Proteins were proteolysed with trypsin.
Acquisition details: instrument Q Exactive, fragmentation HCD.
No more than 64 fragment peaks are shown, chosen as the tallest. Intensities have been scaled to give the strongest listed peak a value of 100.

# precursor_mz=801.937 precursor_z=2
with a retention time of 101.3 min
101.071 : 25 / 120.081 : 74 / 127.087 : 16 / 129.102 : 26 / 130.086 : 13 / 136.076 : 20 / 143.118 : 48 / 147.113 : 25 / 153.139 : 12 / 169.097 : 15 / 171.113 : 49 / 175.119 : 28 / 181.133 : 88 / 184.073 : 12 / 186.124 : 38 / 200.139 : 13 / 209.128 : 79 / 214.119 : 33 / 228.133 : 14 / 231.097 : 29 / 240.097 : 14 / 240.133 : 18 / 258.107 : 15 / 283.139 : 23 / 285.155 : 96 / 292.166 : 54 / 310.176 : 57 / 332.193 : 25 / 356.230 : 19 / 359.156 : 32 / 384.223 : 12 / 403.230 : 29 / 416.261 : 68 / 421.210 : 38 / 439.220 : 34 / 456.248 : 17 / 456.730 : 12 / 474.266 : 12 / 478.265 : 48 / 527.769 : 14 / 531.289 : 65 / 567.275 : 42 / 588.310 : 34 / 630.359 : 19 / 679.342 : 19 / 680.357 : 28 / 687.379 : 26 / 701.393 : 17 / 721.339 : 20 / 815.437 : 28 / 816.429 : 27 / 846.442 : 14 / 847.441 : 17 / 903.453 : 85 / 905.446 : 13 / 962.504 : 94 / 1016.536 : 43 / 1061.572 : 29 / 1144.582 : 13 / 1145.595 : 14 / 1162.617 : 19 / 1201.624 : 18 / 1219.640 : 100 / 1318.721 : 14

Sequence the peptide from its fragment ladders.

With m/z 801.937 and charge 2+, the precursor has a neutral mass of 1601.859 Da.

y series from the C-terminal end, starting value H2O + H+ (19.018):
y1 175.119: +156.101 = R
y 416.261: +241.142 = a mass that would fit L/I + Q
y 531.289: +115.028 = D
y 588.310: +57.021 = G
y 687.379: +99.069 = V
y 815.437: +128.058 = Q
y 962.504: +147.067 = F
y 1061.572: +99.068 = V
y 1162.617: +101.045 = T
y 1219.640: +57.023 = G
y 1318.721: +99.081 = V
Step from the last y ion to MH+: 284.15 = a mass that would fit F + H, or Q + R

Stepping through the b ions from the N-terminus, beginning from a proton (1.007):
b2 171.113: +170.106 = a mass that would fit A + V, or G + L/I
b3 285.155: +114.042 = N
b4 384.223: +99.068 = V

The steps fix <170.106>NVGTVFQVGD<241.142>R, where a mass stands for residues that they leave open.

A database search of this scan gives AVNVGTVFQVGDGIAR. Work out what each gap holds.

AV weighs 170.106, for the gap of 170.106.
GIA weighs 241.143, for the gap of 241.142.
Calculated mass 1601.853 Da; observed 1601.859 Da.

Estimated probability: 0.99
Ions assigned: {"101.071": "imm Q", "120.081": "imm F", "143.118": "a(2)+", "171.113": "b(2)+", "175.119": "y(1)+", "285.155": "b(3)+", "356.230": "a(4)+", "384.223": "b(4)+", "416.261": "y(4)+", "531.289": "y(5)+", "588.310": "y(6)+", "687.379": "y(7)+", "815.437": "y(8)+", "962.504": "y(9)+", "1061.572": "y(10)+", "1145.595": "y(11)-NH3+", "1162.617": "y(11)+", "1201.624": "y(12)-H2O+", "1219.640": "y(12)+", "1318.721": "y(13)+"}